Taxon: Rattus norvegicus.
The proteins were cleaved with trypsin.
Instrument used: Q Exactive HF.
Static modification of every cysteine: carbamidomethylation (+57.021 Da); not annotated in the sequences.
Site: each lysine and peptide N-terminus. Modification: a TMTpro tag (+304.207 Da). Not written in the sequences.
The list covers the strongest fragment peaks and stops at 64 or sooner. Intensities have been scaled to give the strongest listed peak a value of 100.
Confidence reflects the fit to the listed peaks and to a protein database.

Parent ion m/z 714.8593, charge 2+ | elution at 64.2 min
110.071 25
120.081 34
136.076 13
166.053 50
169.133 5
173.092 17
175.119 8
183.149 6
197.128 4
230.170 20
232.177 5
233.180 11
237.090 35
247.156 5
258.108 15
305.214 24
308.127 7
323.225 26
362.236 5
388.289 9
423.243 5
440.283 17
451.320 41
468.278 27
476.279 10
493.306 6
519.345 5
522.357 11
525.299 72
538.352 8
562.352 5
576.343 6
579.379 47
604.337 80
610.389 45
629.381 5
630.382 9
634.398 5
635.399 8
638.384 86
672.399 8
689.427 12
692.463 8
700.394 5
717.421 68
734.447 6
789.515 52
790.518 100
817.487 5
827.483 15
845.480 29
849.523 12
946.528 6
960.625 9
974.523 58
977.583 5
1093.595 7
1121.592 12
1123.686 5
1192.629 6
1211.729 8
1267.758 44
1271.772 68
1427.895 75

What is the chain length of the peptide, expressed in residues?
It has 10 residues.

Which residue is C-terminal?
Methionine, M.

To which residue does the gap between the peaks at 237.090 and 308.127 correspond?
With a residue mass of 71.037, alanine (A) matches the gap of 71.037.

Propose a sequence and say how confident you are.
GNQLQEFAAM[Oxidation]
Certainty: near certain, 99%

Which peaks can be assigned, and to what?
120.081: immonium F; 166.053: y1; 173.092: y2-64; 237.090: y2; 305.214: intact tag; 308.127: y3; 362.236: b1; 476.279: b2; 576.343: a3; 604.337: b3; 689.427: a4; 700.394: b4-17; 717.421: b4; 817.487: a5; 845.480: b5; 946.528: a6; 974.523: b6; 1093.595: a7; 1121.592: b7; 1192.629: b8

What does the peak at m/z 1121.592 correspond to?
m/z 1121.592 is due to b7, that is, the first 7 residues (GNQLQEF), charge 1+.

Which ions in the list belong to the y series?
y1, y2 and y3.

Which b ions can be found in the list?
b1, b2, b3, b4, b5, b6, b7 and b8.

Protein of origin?
COP9 signalosome complex subunit 4 (Cops4, Q68FS2), residues 275 to 284.